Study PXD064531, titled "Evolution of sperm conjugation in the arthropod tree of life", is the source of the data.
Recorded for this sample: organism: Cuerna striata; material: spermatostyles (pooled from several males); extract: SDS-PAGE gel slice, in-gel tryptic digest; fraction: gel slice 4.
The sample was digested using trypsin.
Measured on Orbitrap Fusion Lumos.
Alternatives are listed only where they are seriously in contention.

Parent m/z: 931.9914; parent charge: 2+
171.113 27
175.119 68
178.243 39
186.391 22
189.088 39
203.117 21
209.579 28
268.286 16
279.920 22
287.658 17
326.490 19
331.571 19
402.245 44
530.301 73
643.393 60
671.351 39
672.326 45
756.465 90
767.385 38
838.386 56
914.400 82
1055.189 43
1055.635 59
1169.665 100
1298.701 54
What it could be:
- STFTQENNK[Carbamidomethyl]LIQVQR, probability 0.70
Observed mass: 1861.968 Da
Identified fragments:
175.119: y1
189.088: b2
402.245: y3
530.301: y4
643.393: y5
756.465: y6
1055.635: y8
1169.665: y9
1298.701: y10